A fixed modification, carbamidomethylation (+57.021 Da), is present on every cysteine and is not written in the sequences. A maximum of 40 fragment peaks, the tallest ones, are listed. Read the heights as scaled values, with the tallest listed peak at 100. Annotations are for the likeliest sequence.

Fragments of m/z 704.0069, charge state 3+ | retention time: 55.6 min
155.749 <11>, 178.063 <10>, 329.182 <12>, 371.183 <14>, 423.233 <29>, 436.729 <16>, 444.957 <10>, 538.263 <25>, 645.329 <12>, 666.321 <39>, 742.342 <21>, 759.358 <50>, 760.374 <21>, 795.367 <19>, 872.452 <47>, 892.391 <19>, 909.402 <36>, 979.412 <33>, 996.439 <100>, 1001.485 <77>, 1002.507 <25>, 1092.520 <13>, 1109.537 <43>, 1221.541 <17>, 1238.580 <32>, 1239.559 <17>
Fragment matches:
329.18,b3
371.18,b7-H2O(2+)
423.23,y3
436.73,b8(2+)
538.26,y4
645.33,b6
666.32,y5
742.34,b7-NH3
759.36,b7
795.37,y6
872.45,b8
892.39,y7-NH3
909.40,y7
979.41,y8-NH3
996.44,y8
1001.49,b9
1109.54,y9
1221.54,y10-NH3
1238.58,y10
Best hit: KAESQTNIEISNEQDFTR
Confidence in the match: confident
Other contenders: none
Chemical formula: C87H140N26O35 | Monoisotopic mass: 2108.9974 Da | Cleavages seen: 11 of 17 | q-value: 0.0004 | From protein: T-complex protein 1 subunit gamma (BV898_06403, A0A1W0WWQ0) | Residues: 1307-1324 | Precursor neutral mass: 2108.999 Da | Order taken from the database: K1-E3, S4-T6, F16-R18

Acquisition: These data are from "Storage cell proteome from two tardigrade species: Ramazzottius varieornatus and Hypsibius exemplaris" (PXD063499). Organisms in this study: Ramazzottius varieornatus and Hypsibius exemplaris. The sample: material: storage cells; treatment: starved 48 h. Proteolysis: trypsin. Mass spectrometer Orbitrap Exploris 480, fragmentation HCD.